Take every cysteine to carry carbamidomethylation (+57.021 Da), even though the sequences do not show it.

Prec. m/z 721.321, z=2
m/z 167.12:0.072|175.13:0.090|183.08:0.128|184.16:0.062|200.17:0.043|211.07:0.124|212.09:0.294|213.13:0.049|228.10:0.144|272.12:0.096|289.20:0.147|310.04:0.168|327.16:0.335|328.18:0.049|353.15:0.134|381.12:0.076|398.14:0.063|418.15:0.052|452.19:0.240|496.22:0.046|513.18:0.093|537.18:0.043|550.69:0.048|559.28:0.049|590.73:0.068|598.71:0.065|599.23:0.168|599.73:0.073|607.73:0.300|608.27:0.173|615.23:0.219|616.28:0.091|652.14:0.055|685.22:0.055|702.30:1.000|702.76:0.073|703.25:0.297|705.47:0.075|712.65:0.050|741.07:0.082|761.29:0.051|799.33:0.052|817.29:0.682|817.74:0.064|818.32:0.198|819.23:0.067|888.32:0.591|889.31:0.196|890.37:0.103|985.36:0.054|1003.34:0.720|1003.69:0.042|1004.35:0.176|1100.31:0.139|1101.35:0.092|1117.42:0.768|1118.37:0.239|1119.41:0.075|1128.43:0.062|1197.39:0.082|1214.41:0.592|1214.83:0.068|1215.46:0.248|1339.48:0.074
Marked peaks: 175.13: y(1) +R, 289.20: y(2) +N, 452.19: y(3) +Y, 615.23: y(4) +Y, 702.30: y(5) +S, 817.29: y(6) +D, 888.32: y(7) +A, 1003.34: y(8) +D, 1117.42: y(9) +N, 559.28: y(9)++, 1214.41: y(10) +P, 607.73: y(10)++, 228.10: b(2) +LN, 272.12: y(2)-NH3, 685.22: y(5)-NH3, 985.36: y(8)-H2O, 1100.31: y(9)-NH3, 1197.39: y(10)-NH3, 598.71: y(10)-H2O++, 211.07: b(2)-NH3, 537.18: b(5)-NH3, 608.27: b(6)-NH3, 200.17: a(2), 616.28: y(4) M+1, 889.31: y(7) M+1, 1101.35: y(9)-NH3 M+1, 1118.37: y(9) M+1
Peptide matches:
- LNPNDADSYYNR [firm]
Formula: C61H88N18O23
Monoisotopic mass: 1440.6270 Da
Matched intensity: 64%
Protein match: Tetratricopeptide TPR_2 (Tery_3314, Q10ZA6)
Species: Trichodesmium erythraeum
Measured neutral mass: 1440.627 Da
Residues whose order the peaks leave open: L1-N2

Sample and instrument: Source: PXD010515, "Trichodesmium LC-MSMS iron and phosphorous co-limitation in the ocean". The material is from Trichodesmium erythraeum IMS101. Peptides were generated by digestion with trypsin. These spectra were measured on Orbitrap Fusion. MS2 resolution: low (0.5 m/z tolerance).